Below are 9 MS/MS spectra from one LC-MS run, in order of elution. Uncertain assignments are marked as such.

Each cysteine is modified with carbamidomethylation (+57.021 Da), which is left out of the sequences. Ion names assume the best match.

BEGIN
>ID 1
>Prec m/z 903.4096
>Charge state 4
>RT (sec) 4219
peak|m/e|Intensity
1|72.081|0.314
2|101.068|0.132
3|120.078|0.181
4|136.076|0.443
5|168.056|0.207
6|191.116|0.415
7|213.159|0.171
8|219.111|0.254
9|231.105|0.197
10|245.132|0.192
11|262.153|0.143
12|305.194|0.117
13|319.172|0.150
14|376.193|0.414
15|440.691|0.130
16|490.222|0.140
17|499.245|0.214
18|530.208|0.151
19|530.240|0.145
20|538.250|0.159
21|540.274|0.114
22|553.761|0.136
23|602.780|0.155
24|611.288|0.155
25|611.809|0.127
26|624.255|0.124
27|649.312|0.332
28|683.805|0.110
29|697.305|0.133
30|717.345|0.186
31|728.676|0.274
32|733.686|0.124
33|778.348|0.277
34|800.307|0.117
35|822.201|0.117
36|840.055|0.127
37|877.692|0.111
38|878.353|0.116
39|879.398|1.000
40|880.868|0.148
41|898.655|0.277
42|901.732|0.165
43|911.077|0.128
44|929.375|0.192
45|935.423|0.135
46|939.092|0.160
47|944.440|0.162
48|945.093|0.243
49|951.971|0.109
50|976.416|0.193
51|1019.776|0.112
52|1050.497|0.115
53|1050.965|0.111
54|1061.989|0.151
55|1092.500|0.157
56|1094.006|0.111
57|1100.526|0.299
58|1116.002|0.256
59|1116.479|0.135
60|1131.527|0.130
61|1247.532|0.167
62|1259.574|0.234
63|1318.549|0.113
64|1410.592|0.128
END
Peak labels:
72.08,immonium V
120.08,immonium F
191.12,a2
219.11,b2
262.15,y2
319.17,y3
376.19,y4
538.25,y10-NH3++
611.29,b17+++
649.31,y6
683.81,b12-H2O++
717.35,b6
778.35,y7
879.40,y8
945.09,b26+++
1092.50,y10
1094.01,b20-H2O++
1131.53,y31+++
1247.53,b11
1259.57,y12-H2O
Peptide call: AFFDVHEQEGSHPGGVHLEMT(fo)GQNVTECIGGSR
Probability: 25%
Alternative assignments: AFFDVHEQEGS(fo)HPGGVHLEMTGQNVTECIGGSR, probability 10%
Localization is not certain.

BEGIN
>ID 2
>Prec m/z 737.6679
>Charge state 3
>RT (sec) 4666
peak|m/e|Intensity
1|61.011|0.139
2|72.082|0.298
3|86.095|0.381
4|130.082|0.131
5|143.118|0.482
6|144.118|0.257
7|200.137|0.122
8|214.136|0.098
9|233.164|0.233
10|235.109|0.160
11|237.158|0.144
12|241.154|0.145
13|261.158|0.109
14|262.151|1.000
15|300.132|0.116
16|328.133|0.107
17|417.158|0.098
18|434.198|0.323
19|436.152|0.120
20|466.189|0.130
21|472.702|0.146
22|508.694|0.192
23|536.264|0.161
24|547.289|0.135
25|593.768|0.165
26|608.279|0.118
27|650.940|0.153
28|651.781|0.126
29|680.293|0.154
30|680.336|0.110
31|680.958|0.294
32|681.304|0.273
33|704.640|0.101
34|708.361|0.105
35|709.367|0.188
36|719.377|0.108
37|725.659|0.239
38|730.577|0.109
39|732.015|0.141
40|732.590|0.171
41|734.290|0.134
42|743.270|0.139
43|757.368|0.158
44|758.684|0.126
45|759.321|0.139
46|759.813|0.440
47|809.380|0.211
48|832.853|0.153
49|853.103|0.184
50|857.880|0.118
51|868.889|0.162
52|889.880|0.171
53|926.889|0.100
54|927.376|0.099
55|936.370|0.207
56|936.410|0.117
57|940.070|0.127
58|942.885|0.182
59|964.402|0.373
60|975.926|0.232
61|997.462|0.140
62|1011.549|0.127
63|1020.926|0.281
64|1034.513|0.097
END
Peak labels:
72.08,immonium V
86.10,immonium L/I
143.12,a2
262.15,y2
434.20,y4
547.29,y5
680.96,y18+++
809.38,y7
926.89,y16-H2O++
927.38,y16-NH3++
964.40,y17++
997.46,y9
1020.93,y18++
Peptide call: GILGYTEEDVVSTDFIGDSR, carrying a calcium ion in place of two protons (+37.947 Da) at an undetermined site
Probability: 40%
Alternative assignments: none found

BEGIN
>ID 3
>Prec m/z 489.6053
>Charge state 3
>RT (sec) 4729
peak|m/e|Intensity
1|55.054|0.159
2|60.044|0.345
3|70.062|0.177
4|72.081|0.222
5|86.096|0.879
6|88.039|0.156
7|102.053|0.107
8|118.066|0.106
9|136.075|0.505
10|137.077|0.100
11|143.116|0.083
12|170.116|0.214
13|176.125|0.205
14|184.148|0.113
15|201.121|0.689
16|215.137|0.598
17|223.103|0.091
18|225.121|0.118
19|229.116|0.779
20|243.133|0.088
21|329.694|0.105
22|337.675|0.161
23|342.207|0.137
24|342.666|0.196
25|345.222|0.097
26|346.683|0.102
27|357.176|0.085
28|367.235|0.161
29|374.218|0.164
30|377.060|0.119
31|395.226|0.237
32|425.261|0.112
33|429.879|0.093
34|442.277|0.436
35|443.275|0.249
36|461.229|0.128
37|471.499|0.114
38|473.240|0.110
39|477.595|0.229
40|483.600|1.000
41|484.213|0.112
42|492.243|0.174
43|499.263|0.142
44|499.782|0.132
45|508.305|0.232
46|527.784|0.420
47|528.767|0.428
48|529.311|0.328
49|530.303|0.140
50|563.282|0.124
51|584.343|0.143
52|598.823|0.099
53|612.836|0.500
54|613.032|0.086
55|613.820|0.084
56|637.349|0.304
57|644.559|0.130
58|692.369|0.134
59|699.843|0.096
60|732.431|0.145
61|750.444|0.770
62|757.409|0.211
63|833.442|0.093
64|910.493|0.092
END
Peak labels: -
Peptide call: not identified

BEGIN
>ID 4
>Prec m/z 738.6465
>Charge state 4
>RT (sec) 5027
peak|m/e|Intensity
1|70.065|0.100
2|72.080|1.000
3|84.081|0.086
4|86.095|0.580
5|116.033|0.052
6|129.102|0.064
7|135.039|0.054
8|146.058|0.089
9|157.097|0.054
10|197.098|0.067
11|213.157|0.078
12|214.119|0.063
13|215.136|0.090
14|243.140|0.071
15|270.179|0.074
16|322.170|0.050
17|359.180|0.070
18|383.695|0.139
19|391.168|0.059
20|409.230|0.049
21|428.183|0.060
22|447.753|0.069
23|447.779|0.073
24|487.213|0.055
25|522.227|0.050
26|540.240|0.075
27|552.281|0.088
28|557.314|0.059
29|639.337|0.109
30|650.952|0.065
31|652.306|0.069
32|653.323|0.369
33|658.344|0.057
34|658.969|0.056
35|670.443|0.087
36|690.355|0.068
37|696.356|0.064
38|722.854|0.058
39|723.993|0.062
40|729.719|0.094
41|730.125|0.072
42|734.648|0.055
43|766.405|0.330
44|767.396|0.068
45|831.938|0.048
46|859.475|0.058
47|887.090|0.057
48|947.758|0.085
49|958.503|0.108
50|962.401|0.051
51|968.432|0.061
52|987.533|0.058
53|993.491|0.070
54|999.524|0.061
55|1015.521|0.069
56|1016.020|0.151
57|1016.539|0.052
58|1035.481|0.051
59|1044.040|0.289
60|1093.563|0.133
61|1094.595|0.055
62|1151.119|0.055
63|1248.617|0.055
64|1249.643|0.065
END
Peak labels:
70.07,immonium P
72.08,immonium V
84.08,immonium K-NH3
86.10,immonium L/I
129.10,y1-H2O
157.10,int. VG
213.16,int. IV
214.12,int. VGG
270.18,int. IVG
522.23,b5-H2O
540.24,b5
653.32,b6
658.34,y19+++
696.36,y21+++
766.41,b7
958.50,y18++
1015.52,y20++
1016.02,y20++ isotope
1044.04,y21++
1093.56,y22++
Peptide call: SHDSILIVGGGPSGVELAGEISVD(me)FPEKK
Probability: 10%
Alternative assignments: SHDSILIVGGGPSGVELAGEISVDFPE(me)KK, probability 10%; SHDSILIVGGGPSGVE(me)LAGEISVDFPEKK, probability 5%; SHDSILIVGGGPSGVELAGE(me)ISVDFPEKK, probability 5%
Localization is not certain.

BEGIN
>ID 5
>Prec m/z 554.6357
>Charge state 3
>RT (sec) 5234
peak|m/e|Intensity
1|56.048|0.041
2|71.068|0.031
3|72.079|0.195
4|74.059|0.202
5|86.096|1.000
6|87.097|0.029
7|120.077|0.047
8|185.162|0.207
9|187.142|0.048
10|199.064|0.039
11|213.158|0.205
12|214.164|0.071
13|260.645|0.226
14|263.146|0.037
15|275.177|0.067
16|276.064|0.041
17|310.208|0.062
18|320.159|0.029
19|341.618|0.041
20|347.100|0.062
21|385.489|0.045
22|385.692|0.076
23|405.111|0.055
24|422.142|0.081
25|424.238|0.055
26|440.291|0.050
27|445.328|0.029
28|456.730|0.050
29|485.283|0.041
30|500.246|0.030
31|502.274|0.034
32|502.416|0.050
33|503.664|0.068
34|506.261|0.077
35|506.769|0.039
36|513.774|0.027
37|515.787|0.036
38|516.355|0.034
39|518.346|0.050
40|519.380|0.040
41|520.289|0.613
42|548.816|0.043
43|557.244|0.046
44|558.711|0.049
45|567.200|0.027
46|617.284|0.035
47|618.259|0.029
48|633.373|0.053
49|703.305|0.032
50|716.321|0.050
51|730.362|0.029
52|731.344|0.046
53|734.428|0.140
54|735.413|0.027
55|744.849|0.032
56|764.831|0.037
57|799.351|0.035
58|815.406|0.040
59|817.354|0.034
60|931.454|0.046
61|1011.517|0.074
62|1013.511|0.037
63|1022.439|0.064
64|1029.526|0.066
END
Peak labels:
72.08,immonium V
74.06,immonium T
86.10,immonium L/I
185.16,a2
213.16,b2
260.65,y4++
276.06,int. CS(fo)
405.11,int. CS(fo)E
502.27,y4-H2O
520.29,y4
633.37,y5
734.43,y6
815.41,b7
1011.52,b9-H2O
1029.53,b9
Peptide call: VLVVCS(fo)ELTIPTFR
Probability: 30%
Alternative assignments: (fo)-VLVVCSELTIPTFR, probability 5%
Localization is not certain.

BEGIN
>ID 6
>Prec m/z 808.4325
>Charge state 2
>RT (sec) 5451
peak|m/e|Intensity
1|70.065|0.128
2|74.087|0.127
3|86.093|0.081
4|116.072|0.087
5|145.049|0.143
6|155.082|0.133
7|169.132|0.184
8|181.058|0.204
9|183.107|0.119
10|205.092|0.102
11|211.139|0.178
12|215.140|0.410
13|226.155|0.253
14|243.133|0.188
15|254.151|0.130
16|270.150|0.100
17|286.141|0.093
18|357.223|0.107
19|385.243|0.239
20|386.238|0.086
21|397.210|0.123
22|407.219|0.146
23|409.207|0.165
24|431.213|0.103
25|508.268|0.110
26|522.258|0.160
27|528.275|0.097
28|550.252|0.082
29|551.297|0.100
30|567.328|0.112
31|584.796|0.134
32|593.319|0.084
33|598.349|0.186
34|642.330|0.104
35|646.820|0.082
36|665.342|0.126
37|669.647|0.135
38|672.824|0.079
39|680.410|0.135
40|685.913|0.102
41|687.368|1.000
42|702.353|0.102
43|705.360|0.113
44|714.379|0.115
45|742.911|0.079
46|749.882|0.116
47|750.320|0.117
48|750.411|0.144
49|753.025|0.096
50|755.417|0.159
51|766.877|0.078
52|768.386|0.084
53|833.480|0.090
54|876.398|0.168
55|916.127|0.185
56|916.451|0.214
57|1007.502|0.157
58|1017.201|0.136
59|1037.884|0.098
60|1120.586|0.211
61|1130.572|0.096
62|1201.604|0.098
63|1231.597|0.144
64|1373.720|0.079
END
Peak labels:
70.07,immonium P
215.14,a2
243.13,b2
254.15,int. PGV
385.24,y4
397.21,b4
680.41,b7
1007.50,y10
1120.59,y11
1130.57,b11
1231.60,b12
1373.72,y14
Peptide call: ELPGVLALDEATPVAV and a sodium ion in place of a proton (+21.982 Da), position not fixed by the fragments
Probability: 40%
Alternative assignments: none found

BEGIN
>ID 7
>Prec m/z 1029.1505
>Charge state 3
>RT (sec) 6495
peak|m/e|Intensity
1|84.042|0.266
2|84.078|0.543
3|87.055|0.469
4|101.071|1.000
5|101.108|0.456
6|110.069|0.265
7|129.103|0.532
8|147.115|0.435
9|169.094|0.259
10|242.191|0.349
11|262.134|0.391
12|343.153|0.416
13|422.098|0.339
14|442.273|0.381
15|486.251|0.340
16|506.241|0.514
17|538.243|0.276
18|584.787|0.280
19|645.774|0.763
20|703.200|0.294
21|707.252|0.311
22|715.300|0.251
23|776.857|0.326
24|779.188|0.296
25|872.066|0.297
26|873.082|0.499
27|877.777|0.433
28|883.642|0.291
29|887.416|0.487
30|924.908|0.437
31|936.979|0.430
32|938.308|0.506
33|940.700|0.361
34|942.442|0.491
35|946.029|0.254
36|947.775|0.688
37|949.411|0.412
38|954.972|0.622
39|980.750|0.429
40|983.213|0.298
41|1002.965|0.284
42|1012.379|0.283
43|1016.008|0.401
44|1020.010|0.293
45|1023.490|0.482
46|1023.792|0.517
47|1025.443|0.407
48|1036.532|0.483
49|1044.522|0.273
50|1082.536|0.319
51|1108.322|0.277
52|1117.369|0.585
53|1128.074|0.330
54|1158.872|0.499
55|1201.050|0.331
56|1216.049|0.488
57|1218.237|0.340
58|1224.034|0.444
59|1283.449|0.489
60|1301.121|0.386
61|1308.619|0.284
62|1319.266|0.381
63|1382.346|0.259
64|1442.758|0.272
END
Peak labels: -
Peptide call: no confident match

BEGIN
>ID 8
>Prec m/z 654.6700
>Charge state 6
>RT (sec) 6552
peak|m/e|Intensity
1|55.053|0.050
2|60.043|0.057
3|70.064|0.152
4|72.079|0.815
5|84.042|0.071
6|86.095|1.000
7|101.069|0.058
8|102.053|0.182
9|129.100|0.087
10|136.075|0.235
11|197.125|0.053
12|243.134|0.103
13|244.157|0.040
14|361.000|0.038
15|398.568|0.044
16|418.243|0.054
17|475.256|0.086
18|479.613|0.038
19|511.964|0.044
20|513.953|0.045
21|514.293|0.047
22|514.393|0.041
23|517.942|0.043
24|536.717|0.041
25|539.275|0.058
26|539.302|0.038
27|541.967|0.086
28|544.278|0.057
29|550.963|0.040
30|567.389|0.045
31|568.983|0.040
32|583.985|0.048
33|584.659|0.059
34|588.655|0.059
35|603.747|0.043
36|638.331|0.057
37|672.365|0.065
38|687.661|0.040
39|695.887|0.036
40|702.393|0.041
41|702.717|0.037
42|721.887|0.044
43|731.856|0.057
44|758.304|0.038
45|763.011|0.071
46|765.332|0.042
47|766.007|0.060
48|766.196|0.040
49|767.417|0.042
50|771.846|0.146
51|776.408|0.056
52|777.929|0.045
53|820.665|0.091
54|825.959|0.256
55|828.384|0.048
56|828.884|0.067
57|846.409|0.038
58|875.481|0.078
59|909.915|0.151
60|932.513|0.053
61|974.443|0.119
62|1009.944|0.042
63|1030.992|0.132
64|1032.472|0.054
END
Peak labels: -
Peptide call: no peptide assigned

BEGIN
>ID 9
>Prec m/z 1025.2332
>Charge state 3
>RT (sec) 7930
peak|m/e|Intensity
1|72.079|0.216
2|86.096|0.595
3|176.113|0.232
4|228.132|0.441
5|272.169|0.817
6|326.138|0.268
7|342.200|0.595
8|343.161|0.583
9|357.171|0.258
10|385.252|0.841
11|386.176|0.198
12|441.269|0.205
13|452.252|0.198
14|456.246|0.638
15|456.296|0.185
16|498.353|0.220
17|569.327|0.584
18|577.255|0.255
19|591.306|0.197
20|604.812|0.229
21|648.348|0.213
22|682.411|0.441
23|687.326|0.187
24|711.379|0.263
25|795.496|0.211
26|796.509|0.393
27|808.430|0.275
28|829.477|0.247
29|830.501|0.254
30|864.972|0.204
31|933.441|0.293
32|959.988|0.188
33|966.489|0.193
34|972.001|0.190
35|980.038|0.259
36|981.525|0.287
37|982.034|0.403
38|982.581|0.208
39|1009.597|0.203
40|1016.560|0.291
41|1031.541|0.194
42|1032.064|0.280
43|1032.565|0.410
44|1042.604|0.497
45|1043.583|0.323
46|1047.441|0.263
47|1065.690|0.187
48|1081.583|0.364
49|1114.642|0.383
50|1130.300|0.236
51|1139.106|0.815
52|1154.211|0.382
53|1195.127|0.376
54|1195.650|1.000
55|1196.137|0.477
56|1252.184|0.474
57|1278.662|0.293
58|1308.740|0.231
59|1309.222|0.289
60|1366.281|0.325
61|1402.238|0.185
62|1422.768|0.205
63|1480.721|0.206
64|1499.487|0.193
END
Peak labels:
86.10,immonium L/I
228.13,b2
326.14,b3-NH3
342.20,int. LN(deam)L
343.16,b3
385.25,y3
456.25,b4
569.33,y5
1195.65,y20++
1252.18,y21++
1309.22,y22++
Peptide call: NLN(deam)LNLNLCFTKIKLPLMFSQSPPIR picked at isotope +1
Probability: 20%
Alternative assignments: N(deam)LNLNLNLCFTKIKLPLMFSQSPPIR picked at isotope +1, probability 10%

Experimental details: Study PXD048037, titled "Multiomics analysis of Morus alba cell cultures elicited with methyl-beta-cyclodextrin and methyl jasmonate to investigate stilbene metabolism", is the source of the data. Material from Morus alba was analysed. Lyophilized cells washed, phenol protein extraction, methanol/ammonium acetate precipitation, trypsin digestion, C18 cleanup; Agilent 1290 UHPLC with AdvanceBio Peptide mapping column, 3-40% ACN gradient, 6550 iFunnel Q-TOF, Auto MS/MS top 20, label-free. Conditions of this sample: material: suspension culture cells; extract: total protein, phenol extraction, tryptic digest; time: 72 h. The sample was digested using trypsin. How were the spectra acquired? On 6550 iFunnel Q-TOF LC/MS, using CID.